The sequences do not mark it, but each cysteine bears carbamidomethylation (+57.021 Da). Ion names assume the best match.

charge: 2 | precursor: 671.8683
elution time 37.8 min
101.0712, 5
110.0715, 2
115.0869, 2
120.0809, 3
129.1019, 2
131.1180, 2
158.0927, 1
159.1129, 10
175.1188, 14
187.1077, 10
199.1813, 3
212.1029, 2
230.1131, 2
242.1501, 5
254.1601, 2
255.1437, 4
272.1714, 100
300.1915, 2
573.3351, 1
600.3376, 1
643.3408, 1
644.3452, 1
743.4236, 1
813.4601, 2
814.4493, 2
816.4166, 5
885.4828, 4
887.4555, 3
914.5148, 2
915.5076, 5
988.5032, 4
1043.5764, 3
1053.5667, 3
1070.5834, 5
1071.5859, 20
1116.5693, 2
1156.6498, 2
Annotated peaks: {"y1+ +R": 175.1188, "y5+": 573.3351, "y8+ +GAD": 816.4166, "y9+ +A": 887.4555, "y10+ +T": 988.5032, "y11+ +Q": 1116.5693, "y1-NH3+": 158.0927, "a2+": 199.1813, "Q immonium": 101.0712}
Leading candidate: LLQTAGADVEAVR, 90%
Modifications: none
Theoretical neutral mass: 1341.7252 Da
Precursor neutral mass: 1341.722 Da

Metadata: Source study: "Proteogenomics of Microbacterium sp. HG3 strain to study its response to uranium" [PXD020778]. In terms of species, the sample is from Microbacterium sp. Conditions of this sample: strain: HG3. Proteolysis was carried out with trypsin. MS instrument: Q Exactive HF.